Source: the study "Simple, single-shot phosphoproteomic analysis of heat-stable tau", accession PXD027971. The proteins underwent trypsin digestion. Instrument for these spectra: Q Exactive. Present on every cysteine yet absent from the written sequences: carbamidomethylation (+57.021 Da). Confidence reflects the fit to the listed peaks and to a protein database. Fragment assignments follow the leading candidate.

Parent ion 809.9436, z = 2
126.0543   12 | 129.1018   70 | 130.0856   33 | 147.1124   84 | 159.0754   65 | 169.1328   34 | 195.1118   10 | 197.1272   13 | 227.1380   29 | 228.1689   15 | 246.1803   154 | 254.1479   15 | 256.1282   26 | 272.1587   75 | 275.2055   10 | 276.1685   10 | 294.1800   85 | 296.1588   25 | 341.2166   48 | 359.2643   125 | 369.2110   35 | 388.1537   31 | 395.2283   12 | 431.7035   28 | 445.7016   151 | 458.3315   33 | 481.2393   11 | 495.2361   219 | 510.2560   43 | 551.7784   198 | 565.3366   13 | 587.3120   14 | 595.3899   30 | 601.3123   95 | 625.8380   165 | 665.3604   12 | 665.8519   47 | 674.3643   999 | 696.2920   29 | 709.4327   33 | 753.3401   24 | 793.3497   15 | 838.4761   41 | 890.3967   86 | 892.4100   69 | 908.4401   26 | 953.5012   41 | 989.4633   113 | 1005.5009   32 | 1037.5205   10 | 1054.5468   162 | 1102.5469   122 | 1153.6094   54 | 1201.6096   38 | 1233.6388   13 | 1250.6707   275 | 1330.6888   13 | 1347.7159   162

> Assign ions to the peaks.
674.36 (y12^2+) | 1250.67 (y11) | 625.84 (y11^2+) | 1347.72 (y12) | 1054.55 (y9) | 246.18 (y2) | 359.26 (y3) | 294.18 (int. PPV) | 147.11 (y1) | 272.16 (b3) | 129.10 (y1-18) | 159.08 (b2) | 1153.61 (y10) | 341.22 (a4) | 665.85 (y12-17^2+) | 510.26 (int. PPVTD) | 953.50 (y8) | 838.48 (y7) | 369.21 (b4) | 169.13 (int. PV-28) | 130.09 (y1-17) | 709.43 (y6) | 458.33 (y4) | 595.39 (y5) | 254.15 (b3-18) | 228.17 (y2-18) | 197.13 (int. PV) | 1330.69 (y12-17) | 565.34 (b6) | 1233.64 (y11-17) | 665.36 (y12-18^2+) | 395.23 (int. PPVT) | 1037.52 (y9-17) | 195.11 (int. PP)

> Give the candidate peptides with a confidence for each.
TGLPPVTDENHVIVK (near certain, 99%)

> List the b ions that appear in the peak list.
b2, b3, b4 and b6.

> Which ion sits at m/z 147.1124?
The ion at m/z 147.1124 is y1, corresponding to the last residue (K), charge 1+.

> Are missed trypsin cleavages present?
Zero.

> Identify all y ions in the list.
y1, y2, y3, y4, y5, y6, y7, y8, y9, y10, y11 and y12.